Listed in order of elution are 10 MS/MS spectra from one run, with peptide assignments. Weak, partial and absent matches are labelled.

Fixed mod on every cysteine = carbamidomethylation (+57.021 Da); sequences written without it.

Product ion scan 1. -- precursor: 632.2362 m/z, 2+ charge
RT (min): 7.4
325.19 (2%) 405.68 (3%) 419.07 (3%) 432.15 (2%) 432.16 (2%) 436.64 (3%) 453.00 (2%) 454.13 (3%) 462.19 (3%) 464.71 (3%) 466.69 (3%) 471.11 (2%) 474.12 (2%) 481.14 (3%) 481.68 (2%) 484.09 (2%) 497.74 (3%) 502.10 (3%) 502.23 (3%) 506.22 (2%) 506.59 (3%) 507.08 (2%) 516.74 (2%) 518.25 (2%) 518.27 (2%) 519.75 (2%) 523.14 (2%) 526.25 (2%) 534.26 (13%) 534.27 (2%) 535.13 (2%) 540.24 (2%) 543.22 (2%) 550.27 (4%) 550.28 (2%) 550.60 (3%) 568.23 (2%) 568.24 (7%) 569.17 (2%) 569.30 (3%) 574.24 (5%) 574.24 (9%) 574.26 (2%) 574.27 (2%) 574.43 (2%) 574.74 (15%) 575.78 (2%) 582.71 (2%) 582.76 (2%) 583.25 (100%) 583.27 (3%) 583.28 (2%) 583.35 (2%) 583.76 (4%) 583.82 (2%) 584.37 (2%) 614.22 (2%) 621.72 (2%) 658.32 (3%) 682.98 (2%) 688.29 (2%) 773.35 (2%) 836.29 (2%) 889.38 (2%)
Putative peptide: S[Phospho]S[Phospho]RPASPCNK
Estimated probability: 25%
Other contenders: S[Phospho]SRPAS[Phospho]PCNK (25%); SS[Phospho]RPAS[Phospho]PCNK (10%); anything else (40%)
The peaks do not settle the modification site.
Ion assignments for the first candidate: y4 = 518.25, precursor-H3PO4^2 = 583.25, y7 = 773.35

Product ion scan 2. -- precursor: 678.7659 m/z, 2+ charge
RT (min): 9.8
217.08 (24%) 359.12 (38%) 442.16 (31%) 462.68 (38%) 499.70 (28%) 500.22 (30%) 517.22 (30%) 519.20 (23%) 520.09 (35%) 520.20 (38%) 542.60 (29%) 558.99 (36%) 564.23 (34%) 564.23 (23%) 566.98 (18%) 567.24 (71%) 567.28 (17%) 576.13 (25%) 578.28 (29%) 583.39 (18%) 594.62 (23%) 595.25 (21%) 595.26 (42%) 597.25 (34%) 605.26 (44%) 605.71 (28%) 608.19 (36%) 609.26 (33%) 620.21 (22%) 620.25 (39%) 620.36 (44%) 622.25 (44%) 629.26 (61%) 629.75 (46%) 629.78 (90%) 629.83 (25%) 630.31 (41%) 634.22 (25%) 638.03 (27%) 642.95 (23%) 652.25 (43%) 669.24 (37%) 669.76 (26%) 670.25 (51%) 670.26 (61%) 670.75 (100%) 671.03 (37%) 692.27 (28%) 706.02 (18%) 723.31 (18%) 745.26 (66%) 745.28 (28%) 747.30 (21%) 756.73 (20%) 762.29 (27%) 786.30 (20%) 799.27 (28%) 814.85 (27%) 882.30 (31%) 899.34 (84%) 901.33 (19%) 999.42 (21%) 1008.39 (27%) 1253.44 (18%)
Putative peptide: NDEVHQDTY[Phospho]R
Estimated probability: 99%
Mass error: +2.2 ppm
Ion assignments: b3 = 359.12, y7^2 = 499.70, y3 = 519.20, y8^2 = 564.23, b5 = 595.25, precursor-H3PO4^2 = 629.78, y4 = 634.22, precursor-H2O^2 = 669.76, precursor-NH3^2 = 670.25, b6 = 723.31, y5-NH3 = 745.26, y5 = 762.29, y6-NH3 = 882.30, y6 = 899.34

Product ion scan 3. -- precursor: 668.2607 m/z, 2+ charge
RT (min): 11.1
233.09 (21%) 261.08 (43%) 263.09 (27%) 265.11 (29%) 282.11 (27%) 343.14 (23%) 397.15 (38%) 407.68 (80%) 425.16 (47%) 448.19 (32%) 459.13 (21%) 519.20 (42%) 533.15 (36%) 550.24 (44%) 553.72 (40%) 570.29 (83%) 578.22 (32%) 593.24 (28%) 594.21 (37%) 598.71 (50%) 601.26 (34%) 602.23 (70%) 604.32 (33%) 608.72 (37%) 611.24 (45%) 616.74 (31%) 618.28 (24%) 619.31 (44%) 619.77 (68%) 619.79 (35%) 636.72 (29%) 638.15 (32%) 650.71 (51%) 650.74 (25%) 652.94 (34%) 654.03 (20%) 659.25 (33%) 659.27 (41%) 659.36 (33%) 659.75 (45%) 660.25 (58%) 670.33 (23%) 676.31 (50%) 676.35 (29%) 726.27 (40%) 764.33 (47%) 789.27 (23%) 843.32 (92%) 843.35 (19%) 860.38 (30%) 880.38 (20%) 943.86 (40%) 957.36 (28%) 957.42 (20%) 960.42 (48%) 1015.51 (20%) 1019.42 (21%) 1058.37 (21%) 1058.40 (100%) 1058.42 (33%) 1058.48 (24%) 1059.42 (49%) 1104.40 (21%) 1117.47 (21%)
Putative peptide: NYTNS[Phospho]PEESSK
Estimated probability: 95%
Mass error: +3.1 ppm
Ion assignments: b2-NH3 = 261.08, y10-H2O^2 = 602.23, y10^2 = 611.24, precursor-H2O^2 = 659.25, b6-H3PO4 = 659.27, precursor-NH3^2 = 659.75, y6 = 676.31, y7 = 843.32, y8 = 957.36, y9-H3PO4 = 960.42, y9 = 1058.40

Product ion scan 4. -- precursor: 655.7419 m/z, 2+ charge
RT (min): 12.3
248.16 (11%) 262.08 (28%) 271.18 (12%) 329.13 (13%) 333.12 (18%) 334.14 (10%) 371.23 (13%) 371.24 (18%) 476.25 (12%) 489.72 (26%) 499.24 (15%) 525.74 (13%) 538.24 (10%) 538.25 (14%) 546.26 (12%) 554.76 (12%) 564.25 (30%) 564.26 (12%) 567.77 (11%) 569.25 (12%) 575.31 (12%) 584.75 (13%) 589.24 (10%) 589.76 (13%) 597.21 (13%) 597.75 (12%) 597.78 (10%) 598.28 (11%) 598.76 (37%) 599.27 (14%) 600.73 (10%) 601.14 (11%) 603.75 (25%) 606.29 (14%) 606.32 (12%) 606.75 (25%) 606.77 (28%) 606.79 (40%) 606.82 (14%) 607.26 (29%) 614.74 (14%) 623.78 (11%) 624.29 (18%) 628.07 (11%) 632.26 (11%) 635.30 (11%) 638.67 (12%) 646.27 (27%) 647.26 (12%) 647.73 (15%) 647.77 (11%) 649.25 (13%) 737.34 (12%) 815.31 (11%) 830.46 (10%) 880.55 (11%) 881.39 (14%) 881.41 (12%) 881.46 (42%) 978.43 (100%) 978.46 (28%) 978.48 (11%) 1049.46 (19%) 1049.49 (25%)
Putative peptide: TYS[Phospho]DEANQM[Oxidation]R
Estimated probability: 65%
Other contenders: T[Phospho]YSDEANQM[Oxidation]R (20%); anything else (15%)
The peaks do not settle the modification site.
Ion assignments for the first candidate: b3-H3PO4 = 334.14, y4 = 564.26, precursor-H3PO4^2 = 606.75, y5 = 635.30, b6-H3PO4 = 649.25

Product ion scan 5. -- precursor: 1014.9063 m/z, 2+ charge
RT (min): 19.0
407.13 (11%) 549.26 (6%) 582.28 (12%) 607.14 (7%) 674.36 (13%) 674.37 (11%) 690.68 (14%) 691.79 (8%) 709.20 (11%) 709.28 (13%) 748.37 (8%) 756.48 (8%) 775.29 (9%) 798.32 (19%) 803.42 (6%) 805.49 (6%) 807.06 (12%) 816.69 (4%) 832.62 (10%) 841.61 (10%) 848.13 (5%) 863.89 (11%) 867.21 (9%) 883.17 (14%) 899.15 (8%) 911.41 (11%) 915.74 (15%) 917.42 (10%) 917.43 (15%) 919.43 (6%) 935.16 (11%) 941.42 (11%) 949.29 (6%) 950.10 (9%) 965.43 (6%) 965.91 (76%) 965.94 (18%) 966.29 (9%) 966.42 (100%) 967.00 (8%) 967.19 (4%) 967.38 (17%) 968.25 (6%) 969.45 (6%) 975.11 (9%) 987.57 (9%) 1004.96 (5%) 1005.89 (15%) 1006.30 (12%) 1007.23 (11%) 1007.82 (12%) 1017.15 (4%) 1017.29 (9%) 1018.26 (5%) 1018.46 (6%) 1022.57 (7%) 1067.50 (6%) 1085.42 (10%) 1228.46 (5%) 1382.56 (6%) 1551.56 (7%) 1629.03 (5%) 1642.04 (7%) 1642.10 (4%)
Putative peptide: [Gln->pyro-Glu]-QPTVAS[Phospho]PAES[Phospho]DEENRQK
Estimated probability: 90%
Mass error: +5.2 ppm
Ion assignments: int(AS[Phospho]PA) = 407.13, b6-H3PO4 = 549.26, y5 = 674.36, y11^2 = 691.79, y12^2 = 775.29, b8-NH3 = 798.32, y6 = 803.42, precursor-H3PO4^2 = 965.91, precursor-H3PO4^2 isotope = 966.42, precursor-H2O^2 = 1005.89, y8 = 1085.42, y11 = 1382.56

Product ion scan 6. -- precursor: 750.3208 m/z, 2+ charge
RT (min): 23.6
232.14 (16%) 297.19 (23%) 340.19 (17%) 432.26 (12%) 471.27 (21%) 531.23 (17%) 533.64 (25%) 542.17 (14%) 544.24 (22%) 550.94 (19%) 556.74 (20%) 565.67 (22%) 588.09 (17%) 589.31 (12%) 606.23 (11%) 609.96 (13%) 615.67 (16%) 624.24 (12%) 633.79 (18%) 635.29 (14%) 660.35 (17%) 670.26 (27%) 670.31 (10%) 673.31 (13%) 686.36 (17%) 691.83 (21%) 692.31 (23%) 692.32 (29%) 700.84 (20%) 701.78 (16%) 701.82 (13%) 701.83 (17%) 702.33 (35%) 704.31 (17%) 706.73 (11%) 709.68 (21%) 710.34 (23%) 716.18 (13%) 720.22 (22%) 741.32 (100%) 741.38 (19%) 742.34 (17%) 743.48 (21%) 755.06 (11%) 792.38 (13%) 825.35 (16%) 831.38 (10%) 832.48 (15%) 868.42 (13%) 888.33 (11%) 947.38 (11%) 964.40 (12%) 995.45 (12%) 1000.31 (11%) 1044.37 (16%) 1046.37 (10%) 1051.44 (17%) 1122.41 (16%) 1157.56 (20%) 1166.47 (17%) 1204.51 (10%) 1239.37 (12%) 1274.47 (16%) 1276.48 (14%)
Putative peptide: KPAEY[Phospho]GY[Phospho]VSLGR
Estimated probability: 90%
Mass error: +0.8 ppm
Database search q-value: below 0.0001
Ion assignments: y2 = 232.14, b3 = 297.19, y4 = 432.26, precursor-H2O^2 = 741.32, y7 = 831.38, y10 = 1274.47

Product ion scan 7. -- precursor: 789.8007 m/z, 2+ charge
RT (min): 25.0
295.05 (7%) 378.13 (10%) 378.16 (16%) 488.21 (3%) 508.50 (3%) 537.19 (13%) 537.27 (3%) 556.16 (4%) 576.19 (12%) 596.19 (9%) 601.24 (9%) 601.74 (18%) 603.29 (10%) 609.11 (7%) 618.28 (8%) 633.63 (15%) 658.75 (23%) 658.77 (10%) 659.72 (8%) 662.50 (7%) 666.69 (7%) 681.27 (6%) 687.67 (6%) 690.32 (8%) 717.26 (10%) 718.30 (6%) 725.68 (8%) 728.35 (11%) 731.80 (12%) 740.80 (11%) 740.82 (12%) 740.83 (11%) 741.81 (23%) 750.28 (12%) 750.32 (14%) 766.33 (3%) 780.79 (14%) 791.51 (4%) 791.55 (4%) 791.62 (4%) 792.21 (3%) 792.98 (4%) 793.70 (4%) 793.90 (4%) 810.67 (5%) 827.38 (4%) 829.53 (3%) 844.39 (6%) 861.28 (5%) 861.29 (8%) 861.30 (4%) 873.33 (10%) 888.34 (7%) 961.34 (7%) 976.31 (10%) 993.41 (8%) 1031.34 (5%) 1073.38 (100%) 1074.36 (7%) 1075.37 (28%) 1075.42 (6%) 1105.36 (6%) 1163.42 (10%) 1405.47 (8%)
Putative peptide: FDDKPDY[Phospho]SY[Phospho]LR
Estimated probability: 99%
Mass error: +1.8 ppm
Ion assignments: b3 = 378.13, b4-H2O = 488.21, y7^2 = 537.19, y8^2 = 601.24, b5 = 603.29, y9^2 = 658.75, b6 = 718.30, precursor-H3PO4^2 = 740.80, precursor-H2O^2 = 780.79, y5 = 861.29, b7 = 961.34, y6 = 976.31, b8-NH3 = 1031.34, y7 = 1073.38

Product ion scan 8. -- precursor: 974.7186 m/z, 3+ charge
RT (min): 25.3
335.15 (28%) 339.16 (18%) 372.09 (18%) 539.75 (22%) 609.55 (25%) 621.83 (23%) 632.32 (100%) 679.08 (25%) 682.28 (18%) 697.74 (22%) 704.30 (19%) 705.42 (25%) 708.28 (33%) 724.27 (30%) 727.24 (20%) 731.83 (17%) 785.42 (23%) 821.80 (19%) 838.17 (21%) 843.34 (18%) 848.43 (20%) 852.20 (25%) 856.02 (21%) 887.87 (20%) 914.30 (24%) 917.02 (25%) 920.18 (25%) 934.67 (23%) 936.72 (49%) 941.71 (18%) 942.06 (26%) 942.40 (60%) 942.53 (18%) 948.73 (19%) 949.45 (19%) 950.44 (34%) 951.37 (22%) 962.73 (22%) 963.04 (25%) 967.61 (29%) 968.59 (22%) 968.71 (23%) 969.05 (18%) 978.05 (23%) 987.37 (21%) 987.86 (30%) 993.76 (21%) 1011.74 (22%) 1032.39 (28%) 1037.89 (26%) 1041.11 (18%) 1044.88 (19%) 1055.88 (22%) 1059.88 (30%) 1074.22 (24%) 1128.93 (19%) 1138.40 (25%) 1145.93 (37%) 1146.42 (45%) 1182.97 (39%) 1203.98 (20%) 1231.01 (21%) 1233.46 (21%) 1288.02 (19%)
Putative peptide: unassigned

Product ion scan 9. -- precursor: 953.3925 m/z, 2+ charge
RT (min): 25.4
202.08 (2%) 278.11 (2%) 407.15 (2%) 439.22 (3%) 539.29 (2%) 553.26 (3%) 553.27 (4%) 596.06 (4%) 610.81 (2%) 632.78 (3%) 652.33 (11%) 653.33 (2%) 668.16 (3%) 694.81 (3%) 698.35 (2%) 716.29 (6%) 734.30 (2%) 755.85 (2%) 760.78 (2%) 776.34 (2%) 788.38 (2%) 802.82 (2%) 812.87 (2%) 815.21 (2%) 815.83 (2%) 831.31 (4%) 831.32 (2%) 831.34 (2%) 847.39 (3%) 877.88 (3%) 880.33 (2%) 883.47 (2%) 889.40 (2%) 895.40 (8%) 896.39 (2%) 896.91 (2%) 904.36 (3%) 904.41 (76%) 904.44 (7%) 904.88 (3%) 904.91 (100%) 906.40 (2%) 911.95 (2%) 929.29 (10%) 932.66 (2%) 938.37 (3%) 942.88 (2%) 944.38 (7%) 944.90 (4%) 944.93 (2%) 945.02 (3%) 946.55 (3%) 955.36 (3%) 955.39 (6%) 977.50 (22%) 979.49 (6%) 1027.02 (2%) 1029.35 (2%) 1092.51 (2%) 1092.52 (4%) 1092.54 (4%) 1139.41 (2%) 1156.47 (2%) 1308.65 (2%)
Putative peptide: GGS[Phospho]DDSSKDPIDVNYEK
Estimated probability: 45%
Other contenders: GGSDDSS[Phospho]KDPIDVNYEK (35%); GGSDDS[Phospho]SKDPIDVNYEK (20%)
The peaks do not settle the modification site.
Ion assignments for the first candidate: y3 = 439.22, y4 = 553.26, y10^2 = 610.81, y5 = 652.33, b7-H2O = 668.16, b8-H3PO4 = 716.29, b14^2 = 734.30, y14^2 = 812.87, b15^2 = 815.83, b9-H3PO4 = 831.31, b16-H3PO4^2 = 831.34, y15-H3PO4^2 = 847.39, b16^2 = 880.33, precursor-H3PO4^2 = 904.41, precursor-H3PO4^2 isotope = 904.91, b9 = 929.29, precursor-H2O^2 = 944.38, y8 = 977.50, y9 = 1092.52, b11 = 1139.41, b12-H3PO4 = 1156.47

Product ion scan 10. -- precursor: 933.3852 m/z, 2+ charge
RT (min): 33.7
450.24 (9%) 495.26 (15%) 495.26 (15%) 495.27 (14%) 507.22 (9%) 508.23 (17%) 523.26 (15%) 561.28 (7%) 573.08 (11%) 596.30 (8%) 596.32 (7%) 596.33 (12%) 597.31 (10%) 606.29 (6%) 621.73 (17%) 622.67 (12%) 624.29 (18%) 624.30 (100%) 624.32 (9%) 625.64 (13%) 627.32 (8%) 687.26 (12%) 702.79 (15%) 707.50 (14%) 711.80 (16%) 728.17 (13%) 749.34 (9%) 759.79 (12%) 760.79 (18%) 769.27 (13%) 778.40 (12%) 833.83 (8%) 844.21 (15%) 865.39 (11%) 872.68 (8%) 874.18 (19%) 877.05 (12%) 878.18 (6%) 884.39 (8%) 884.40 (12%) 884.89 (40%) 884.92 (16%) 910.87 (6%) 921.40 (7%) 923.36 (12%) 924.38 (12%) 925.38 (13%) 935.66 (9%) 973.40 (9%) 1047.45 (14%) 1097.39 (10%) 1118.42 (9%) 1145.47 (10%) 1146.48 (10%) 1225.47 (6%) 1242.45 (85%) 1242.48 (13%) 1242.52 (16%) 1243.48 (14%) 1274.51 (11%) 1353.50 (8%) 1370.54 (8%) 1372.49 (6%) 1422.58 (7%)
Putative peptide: VTFFEPGS[Phospho]GDENGTSNK
Estimated probability: 85%
Other contenders: anything else (15%)
Mass error: +2.2 ppm
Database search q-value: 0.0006
Ion assignments: b4 = 495.26, b5-H2O = 606.29, y12^2 = 621.73, b5 = 624.30, y7 = 749.34, y14^2 = 759.79, precursor-H3PO4^2 = 884.40, y9 = 921.40, precursor-H2O^2 = 924.38, y11-H3PO4 = 1047.45, y12 = 1242.45, y13-H2O = 1353.50

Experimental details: Biological source: Homo sapiens. Recorded for this sample: strain: HEK293T; material: cell lysate; extract: TiO2 phosphopeptide enrichment. Digestion: trypsin.